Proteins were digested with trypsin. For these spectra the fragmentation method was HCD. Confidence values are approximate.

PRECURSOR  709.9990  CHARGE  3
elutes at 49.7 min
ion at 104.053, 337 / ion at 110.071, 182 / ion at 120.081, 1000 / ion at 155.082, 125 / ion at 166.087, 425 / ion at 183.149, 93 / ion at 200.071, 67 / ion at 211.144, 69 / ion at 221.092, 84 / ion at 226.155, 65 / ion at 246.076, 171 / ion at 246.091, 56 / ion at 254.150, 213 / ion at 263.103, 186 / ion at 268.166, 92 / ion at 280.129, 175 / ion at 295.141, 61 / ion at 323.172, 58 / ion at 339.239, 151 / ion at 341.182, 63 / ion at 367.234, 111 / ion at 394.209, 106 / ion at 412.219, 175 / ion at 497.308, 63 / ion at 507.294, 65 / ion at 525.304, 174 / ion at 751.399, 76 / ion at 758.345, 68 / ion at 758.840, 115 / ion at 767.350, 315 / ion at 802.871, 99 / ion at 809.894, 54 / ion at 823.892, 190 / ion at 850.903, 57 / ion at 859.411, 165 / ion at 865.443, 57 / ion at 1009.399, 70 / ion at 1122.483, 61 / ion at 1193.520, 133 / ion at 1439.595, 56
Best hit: IPGVSAPENNGTGSHDLAMNF, confident
Modified residues: none; Chemical formula: C90H138N26O32S; Precursor mass error: +2.8 ppm; Explained intensity: 82%; Bond coverage: 11 of 20; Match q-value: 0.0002
What each peak is:
120.081  imm. F
166.087  y1
104.053  imm. M
767.350  b16^2
254.150  internal PGV
823.892  b17^2
263.103  y2-NH3
110.071  imm. H
412.219  internal PGVSA
280.129  y2
525.304  b6
859.411  b18^2
339.239  a4
155.082  internal PG
758.840  b16-NH3^2
367.234  b4
183.149  a2
268.166  b3
751.399  b8
211.144  b2
758.345  b16-H2O^2
507.294  b6-H2O
497.308  a6
341.182  internal PGVS
865.443  b9
850.903  b18-NH3^2
246.091  internal MN